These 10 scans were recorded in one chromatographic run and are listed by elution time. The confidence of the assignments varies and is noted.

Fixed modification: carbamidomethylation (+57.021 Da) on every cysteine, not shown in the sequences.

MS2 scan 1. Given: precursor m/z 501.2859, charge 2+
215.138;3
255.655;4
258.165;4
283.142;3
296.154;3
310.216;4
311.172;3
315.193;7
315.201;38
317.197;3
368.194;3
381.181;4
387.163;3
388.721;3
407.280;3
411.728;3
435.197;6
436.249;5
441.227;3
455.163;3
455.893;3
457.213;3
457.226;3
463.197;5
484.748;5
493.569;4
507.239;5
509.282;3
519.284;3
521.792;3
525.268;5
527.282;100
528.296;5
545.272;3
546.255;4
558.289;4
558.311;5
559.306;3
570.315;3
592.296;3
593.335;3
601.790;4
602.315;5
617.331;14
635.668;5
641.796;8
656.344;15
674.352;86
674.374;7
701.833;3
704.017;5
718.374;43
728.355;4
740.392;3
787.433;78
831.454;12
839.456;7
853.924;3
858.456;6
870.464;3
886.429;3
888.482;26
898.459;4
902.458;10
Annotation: no assignments
ID: not identified

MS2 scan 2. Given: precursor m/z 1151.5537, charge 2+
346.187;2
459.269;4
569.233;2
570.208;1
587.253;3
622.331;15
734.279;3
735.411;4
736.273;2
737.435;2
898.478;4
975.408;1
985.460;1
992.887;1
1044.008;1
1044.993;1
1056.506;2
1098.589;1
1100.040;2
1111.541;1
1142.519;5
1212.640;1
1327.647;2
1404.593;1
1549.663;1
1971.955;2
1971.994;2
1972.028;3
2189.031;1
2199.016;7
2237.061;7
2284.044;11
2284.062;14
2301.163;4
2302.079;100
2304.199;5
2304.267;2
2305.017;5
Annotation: no assignments
ID: no peptide assigned

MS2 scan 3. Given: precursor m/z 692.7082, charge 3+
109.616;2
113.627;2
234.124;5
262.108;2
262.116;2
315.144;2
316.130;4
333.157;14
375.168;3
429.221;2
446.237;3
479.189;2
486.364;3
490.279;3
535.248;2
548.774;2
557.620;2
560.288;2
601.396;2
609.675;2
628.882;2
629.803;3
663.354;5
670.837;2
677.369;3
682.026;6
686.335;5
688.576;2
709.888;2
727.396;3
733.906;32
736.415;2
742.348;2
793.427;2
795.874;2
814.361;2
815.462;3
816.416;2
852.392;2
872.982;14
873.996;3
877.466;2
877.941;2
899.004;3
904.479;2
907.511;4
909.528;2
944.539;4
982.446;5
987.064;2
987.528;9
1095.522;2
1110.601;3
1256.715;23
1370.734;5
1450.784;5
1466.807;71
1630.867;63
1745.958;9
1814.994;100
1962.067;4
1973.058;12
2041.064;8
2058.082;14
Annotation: no assignments
ID: unassigned

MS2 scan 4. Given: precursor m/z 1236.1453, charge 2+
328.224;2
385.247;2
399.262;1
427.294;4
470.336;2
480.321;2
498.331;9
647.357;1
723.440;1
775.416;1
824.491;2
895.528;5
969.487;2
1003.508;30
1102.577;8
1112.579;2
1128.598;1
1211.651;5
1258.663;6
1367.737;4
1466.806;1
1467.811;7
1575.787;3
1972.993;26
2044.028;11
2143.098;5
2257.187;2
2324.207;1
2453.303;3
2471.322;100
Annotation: no assignments
ID: no confident match
Some peaks fit a peptide that may have been co-isolated: TLIVAPQTAGCVGVVPMQCLQVK, charge 2, m/z 1235.14; its peaks: b3 328.224, b4 427.294, b5 498.331, y5 647.357, b7 723.440, y6 775.416, b8 824.491, b9 895.528, y8 1003.508, y9 1102.577, b11 1112.579, b12 1211.651, y11 1258.663, b14 1367.737, b15 1466.806

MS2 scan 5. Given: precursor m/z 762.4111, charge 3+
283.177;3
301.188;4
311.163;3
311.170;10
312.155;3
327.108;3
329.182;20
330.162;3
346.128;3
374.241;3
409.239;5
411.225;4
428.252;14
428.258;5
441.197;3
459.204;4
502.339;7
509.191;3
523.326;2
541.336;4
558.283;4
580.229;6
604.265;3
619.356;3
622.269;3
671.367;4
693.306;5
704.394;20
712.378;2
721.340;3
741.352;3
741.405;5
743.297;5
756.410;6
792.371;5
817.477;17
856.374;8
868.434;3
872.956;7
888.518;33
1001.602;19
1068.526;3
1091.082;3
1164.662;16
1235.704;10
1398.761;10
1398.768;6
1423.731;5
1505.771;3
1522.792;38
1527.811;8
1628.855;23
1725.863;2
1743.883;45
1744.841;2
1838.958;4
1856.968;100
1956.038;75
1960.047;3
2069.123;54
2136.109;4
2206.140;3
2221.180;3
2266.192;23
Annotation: no assignments
ID: no peptide assigned
Some peaks fit a peptide that may have been co-isolated: NTLVLDTEYAYIALSDKGVAK, charge 3, m/z 762.08; its peaks: b3 329.182, y4 374.241, b4 428.252, y5 502.339, b5 541.336, y7 704.394, y8 817.477, y9 888.518, y10 1001.602, y11 1164.662, y12 1235.704, y13 1398.761, y14 1527.811, y15 1628.855, y16 1743.883, y17 1856.968, y18 1956.038, y19 2069.123

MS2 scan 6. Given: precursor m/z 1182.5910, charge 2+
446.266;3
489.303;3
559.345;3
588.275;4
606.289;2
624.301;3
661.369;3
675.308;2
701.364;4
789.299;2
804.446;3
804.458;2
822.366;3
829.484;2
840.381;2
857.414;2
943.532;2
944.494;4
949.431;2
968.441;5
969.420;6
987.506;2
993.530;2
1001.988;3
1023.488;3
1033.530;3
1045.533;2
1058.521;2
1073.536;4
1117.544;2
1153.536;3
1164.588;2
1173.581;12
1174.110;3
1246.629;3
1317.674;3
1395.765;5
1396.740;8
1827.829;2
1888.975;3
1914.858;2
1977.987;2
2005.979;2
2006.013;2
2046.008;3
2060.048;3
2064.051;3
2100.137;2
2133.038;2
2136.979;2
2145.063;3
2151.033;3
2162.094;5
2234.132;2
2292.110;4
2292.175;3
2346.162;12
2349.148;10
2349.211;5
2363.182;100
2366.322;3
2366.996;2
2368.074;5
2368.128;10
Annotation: no assignments
ID: no peptide assigned

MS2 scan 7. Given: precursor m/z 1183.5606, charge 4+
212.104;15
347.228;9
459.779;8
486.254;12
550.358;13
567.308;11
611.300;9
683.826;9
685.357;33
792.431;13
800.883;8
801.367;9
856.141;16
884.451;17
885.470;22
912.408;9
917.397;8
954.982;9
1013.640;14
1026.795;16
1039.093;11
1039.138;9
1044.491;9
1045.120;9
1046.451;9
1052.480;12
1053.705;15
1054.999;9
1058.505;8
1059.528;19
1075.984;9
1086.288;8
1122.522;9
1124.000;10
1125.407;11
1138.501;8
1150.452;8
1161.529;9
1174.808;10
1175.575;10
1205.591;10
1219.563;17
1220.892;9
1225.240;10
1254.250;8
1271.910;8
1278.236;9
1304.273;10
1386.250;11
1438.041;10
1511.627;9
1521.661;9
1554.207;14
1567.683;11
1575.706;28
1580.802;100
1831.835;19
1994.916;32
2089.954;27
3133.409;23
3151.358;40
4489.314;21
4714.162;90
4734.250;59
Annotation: no assignments
ID: unidentified

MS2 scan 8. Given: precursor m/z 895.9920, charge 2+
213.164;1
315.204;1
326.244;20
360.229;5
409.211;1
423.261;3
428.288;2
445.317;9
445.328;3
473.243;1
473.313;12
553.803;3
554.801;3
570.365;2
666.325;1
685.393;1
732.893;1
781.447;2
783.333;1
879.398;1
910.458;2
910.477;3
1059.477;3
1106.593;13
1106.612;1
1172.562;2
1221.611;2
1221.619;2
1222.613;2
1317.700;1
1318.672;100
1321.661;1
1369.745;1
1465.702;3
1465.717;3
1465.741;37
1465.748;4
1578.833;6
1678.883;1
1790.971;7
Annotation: no assignments
ID: no confident match
Some peaks fit a peptide that may have been co-isolated: IVLFPNPVENMLYIK, charge 2, m/z 895.50; its peaks: b3 326.244, y3 423.261, b4 473.313, b5 570.365, y9 1106.593

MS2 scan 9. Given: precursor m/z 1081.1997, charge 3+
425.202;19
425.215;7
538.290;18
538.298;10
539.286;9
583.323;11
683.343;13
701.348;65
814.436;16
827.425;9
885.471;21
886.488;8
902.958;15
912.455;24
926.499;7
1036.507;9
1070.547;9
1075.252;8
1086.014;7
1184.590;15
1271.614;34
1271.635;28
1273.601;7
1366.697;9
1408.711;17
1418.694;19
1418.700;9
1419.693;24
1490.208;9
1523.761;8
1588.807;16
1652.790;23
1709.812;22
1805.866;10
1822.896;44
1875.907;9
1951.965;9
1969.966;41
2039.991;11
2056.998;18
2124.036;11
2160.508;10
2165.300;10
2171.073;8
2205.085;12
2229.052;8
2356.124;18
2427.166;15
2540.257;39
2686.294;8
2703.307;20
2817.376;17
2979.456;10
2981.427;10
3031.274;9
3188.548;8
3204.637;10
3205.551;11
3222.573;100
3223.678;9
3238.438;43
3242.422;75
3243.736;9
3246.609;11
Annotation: no assignments
ID: not identified
Some peaks fit a peptide that may have been co-isolated: FREAGNFTISLEGTEGLFSNGQAIYLYDK, charge 3, m/z 1080.87; its peaks: y3 425.202, y4 538.290, y5 701.348, y6 814.436, y7 885.471, y9 1070.547, y10 1184.590, y11 1271.635, y12 1418.694, y14 1588.807, b15 1652.790, b16 1709.812, b17 1822.896, y17 1875.907, b18 1969.966, b19 2056.998, y20 2205.085, b22 2356.124, b23 2427.166, b24 2540.257, b25 2703.307, b27 2979.456

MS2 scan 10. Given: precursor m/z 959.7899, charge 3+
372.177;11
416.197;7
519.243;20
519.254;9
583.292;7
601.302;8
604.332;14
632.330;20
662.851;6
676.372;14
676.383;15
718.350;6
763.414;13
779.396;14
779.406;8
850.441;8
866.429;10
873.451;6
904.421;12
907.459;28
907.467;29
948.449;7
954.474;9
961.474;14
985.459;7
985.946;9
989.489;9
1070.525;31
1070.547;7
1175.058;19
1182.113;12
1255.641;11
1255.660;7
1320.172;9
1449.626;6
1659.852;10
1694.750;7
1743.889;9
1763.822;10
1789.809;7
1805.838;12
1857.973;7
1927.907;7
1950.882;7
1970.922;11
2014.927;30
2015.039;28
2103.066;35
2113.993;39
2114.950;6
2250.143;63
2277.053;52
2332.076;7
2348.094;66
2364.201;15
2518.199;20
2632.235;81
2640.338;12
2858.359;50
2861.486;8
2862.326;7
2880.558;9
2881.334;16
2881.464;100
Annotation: no assignments
ID: no peptide assigned
Some peaks fit a peptide that may have been co-isolated: MLNGLAYVSYHTNDNLYGSSPYGALR, charge 3, m/z 959.46; its peaks: b4 416.197, y7 763.414, y8 850.441, y9 907.459, y10 1070.525, y18 2014.927, y19 2113.993, y20 2277.053, y21 2348.094, y23 2518.199, y24 2632.235

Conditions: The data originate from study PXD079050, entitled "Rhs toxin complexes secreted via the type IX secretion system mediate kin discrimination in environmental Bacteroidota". Material from Chryseobacterium nematophagum was analysed. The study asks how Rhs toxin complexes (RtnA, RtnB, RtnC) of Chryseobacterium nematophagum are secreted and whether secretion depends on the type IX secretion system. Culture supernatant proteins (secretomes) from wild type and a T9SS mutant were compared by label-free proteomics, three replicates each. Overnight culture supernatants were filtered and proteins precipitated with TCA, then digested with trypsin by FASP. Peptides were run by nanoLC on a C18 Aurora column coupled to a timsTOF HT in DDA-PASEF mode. Conditions of this sample: material: culture supernatant (secreted proteins); genotype: wild type; time: overnight culture; extract: TCA precipitation. The proteins underwent trypsin digestion. Instrument for these spectra: timsTOF HT.